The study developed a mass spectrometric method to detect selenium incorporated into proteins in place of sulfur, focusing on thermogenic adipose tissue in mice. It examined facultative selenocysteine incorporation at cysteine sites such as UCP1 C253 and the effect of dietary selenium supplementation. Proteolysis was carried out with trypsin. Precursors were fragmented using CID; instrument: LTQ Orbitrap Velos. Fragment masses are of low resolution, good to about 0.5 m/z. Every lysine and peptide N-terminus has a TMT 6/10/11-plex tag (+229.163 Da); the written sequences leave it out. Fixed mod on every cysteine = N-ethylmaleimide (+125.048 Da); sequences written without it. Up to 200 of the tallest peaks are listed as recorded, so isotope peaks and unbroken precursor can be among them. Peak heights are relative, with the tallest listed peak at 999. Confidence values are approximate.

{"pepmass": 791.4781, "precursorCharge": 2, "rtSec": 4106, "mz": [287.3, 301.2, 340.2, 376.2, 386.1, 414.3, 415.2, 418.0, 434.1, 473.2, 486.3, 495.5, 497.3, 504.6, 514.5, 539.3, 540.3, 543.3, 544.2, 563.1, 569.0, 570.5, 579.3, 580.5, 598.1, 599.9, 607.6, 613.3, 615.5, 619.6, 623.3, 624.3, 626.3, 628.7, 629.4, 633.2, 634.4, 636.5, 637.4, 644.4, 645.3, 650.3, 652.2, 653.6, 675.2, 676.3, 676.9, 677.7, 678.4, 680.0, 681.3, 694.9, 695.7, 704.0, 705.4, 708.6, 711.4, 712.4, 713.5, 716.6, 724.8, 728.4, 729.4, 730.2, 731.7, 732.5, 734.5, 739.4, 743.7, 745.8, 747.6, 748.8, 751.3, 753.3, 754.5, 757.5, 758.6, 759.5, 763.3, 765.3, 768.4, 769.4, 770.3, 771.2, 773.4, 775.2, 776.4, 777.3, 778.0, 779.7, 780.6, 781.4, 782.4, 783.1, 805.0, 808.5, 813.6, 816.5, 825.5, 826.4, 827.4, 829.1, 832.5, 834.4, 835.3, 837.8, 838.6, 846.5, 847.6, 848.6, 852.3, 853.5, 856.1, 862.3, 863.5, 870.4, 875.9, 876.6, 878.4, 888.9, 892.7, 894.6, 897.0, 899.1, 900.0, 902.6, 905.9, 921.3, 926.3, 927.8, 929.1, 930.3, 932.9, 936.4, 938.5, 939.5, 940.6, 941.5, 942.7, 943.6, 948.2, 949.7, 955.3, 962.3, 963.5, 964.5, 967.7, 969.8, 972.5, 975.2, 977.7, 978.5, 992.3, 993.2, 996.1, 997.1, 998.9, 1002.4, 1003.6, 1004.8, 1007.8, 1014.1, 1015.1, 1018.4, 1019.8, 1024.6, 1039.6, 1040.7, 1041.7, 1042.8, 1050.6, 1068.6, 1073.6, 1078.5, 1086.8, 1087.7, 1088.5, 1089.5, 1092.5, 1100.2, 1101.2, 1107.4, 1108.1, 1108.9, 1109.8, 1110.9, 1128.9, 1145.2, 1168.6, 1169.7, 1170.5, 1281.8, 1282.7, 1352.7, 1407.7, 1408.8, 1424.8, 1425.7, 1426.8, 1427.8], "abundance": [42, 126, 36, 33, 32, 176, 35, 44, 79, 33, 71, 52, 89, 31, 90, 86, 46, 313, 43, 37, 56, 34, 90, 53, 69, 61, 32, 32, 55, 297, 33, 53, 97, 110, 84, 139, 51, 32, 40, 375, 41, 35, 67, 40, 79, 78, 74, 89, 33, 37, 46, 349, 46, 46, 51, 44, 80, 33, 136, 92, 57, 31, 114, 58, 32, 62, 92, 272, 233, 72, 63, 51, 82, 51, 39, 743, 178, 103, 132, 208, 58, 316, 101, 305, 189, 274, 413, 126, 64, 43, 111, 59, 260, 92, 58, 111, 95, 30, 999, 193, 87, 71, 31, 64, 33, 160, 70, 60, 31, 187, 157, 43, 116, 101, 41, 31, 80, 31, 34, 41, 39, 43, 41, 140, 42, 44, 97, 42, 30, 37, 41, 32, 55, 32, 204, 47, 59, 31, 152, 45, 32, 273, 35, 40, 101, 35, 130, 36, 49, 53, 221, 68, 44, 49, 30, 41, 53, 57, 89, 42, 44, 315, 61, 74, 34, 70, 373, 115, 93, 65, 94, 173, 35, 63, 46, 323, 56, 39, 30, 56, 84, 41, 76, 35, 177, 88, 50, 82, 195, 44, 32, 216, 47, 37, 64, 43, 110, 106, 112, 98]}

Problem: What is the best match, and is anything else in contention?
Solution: ALETIPITPIER
P(correct): 99%

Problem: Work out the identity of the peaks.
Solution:
mz,ion
825.5,y7
757.5,b5
644.4,b4
1039.6,y9
543.3,b3
739.4,b5-H2O
782.4,parent-H2O^2
1281.8,y11
938.5,y8
1168.6,y10
826.4,y7 13C
758.6,b5 13C
414.3,b2
1068.6,b8
967.7,b7
301.2,b1
1040.7,y9 13C
729.4,a5
808.5,y7-NH3
626.3,b4-H2O
1050.6,b8-H2O
711.4,y6-NH3
1282.7,y11 13C
1169.7,y10 13C
544.2,b3 13C
645.3,b4 13C
415.2,b2 13C
712.4,y6-NH3 13C
728.4,y6

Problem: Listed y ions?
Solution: y6, y7, y8, y9, y10 and y11.

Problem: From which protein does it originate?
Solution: Bridge-like lipid transfer protein family member 1 (Bltp1, A2AAE1), residues 3989 to 4000.

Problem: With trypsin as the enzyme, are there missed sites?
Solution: Missed sites: 0.